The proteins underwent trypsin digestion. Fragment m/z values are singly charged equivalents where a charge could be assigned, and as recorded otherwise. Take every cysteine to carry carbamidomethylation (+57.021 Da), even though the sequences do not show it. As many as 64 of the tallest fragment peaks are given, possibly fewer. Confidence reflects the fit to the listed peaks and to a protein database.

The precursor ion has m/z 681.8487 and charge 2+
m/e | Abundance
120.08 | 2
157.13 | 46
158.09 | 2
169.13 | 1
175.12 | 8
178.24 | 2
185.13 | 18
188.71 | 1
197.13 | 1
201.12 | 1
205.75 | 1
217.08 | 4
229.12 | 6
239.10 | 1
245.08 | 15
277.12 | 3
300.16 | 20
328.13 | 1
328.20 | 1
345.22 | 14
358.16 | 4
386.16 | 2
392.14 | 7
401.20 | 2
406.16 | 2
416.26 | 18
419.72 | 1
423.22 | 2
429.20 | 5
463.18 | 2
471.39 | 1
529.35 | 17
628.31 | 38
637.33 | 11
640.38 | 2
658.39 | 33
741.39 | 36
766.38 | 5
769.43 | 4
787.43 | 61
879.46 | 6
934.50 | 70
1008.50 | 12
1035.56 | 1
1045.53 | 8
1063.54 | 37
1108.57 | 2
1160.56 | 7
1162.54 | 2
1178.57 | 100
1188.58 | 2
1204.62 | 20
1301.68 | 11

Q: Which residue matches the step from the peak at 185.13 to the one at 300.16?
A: gap=115.03; residue=aspartate (D); residue mass=115.03

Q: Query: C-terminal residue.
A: Arginine, symbol R.

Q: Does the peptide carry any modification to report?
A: None.

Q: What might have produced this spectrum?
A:
1. ALDEFEELAGLR [0.99]

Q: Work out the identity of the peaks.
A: 120.08 is Imm-F; 157.13 is a2; 158.09 is y1-NH3; 175.12 is y1; 185.13 is b2; 201.12 is int LD-CO; 217.08 is int DE-CO; 229.12 is int LD; 245.08 is int DE; 277.12 is int EF; 300.16 is b3; 328.20 is y3-NH3; 345.22 is y3; 358.16 is int LDE; 392.14 is int DEF; 401.20 is a4; 406.16 is int EFE; 416.26 is y4; 429.20 is b4; 529.35 is y5; 637.33 is y11-H2O^2; 640.38 is y6-H2O; 658.39 is y6; 769.43 is y7-H2O; 787.43 is y7; 934.50 is y8; 1045.53 is y9-H2O; 1063.54 is y9; 1160.56 is y10-H2O; 1178.57 is y10; 1188.58 is b11

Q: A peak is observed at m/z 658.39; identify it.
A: m/z 658.39 corresponds to y6, i.e. the last 6 residues (ELAGLR), charge 1+.

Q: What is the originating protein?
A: Epidermal growth factor receptor kinase substrate 8-like protein 1 isoform X1 (LOC113496029, A0A7E5VRH4, Trichoplusia ni), residues 24 to 35.

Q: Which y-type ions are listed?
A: y1, y3, y4, y5, y6, y7, y8, y9 and y10.